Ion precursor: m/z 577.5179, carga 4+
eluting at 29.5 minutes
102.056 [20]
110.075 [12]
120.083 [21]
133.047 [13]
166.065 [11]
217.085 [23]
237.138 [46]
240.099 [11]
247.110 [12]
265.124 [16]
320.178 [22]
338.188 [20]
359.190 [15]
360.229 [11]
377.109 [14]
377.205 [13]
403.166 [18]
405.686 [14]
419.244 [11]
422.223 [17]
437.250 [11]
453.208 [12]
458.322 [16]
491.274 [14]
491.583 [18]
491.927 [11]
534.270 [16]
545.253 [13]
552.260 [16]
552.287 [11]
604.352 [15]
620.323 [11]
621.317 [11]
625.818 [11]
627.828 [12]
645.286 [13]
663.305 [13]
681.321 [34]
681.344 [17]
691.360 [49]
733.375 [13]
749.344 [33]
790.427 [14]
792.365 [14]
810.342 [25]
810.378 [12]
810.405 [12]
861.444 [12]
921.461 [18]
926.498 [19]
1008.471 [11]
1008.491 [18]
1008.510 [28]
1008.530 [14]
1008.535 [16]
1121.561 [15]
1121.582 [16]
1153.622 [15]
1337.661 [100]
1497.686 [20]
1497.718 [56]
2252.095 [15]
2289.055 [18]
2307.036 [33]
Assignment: VHTVDEEC[Carbamidomethyl]SELSMVADKTEK
Confidence in the match: near certain
Modifications: carbamidomethylation on C8
Elemental formula: C94H155N25O38S2
Calculated monoisotopic mass: 2306.0406 Da
Precursor error: +0.8 ppm
Matched intensity: 52%
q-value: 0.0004
Protein: Major urinary protein 7 (Mup7, L7MUC7)
Residues: 74-93
Species: Mus musculus
Stretches of unproven order: V1-H2, D16-K17, T18-K20
Fragment assignments: 102.06 -> imm E; 237.14 -> b2; 320.18 -> b3-H2O; 338.19 -> b3; 359.19 -> y3-H2O; 377.11 -> internal-EC[Carbamidomethyl]S; 377.21 -> y3; 405.69 -> b7++; 419.24 -> b4-H2O; 437.25 -> b4; 453.21 -> internal-HTVD; 534.27 -> b5-H2O; 552.29 -> b5; 620.32 -> y5; 625.82 -> y11++; 663.31 -> b6-H2O; 681.32 -> b6; 691.36 -> y6; 749.34 -> y13++; 790.43 -> y7; 792.37 -> b7-H2O; 810.38 -> b7; 921.46 -> y8; 1008.51 -> y9; 1121.58 -> y10; 1337.66 -> y12; 1497.69 -> y13; 2307.04 -> prec

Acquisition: Species sampled: Mus musculus. Sample conditions: material: urine. Protein cleavage by trypsin. Data were collected on TripleTOF 5600.